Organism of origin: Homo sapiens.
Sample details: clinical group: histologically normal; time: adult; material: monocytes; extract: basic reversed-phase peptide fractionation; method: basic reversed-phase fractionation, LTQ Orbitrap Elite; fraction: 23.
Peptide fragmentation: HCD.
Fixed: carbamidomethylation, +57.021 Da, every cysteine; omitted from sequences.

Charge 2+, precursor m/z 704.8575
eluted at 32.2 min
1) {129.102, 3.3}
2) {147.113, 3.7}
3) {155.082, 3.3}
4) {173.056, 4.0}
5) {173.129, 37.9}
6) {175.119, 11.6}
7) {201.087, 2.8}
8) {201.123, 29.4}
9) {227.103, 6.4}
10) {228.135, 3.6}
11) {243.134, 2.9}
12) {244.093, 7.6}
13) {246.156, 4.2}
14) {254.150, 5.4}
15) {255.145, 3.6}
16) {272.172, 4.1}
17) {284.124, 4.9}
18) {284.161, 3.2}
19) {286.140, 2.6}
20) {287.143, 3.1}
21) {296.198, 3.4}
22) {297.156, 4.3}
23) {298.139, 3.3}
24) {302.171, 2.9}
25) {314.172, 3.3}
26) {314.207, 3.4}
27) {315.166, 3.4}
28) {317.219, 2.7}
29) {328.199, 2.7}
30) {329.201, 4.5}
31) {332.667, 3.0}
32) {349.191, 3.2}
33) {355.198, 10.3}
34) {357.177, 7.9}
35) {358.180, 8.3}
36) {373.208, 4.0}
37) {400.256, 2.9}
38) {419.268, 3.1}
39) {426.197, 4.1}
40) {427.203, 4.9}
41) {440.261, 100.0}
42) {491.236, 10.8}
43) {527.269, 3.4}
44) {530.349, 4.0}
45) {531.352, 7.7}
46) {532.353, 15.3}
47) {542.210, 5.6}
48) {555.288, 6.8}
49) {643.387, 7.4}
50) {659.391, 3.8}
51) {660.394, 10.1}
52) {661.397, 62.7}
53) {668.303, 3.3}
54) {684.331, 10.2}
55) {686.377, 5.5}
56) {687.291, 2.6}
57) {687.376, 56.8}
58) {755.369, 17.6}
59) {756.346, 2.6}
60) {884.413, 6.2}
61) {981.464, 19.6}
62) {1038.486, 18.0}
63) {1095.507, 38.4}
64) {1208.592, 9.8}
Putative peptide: SLLGGPEAEDPAPR
Assignment confidence: 0.99
Mass error: +0.7 ppm
Share of listed intensity explained: 55%
Cleavages seen: 11 of 13
Protein's organism: Homo sapiens
Order taken from the database: S1-L2, P11-A12
Matched peaks:
y1 175.119
y2 272.172
y4 440.261
y5 555.288
y6 684.331
y7 755.369
y8 884.413
y9 981.464
y9(2+) 491.236
y10 1038.486
y11 1095.507
y12 1208.592
b2 201.123
b3 314.207
y2-NH3 255.145
b3-H2O 296.198
a2 173.129
internal-GP 155.082
internal-EA 201.087
internal-PE 227.103
internal-LGG 228.135
internal-GPE 284.124
internal-PEA 298.139
internal-PEAED 542.210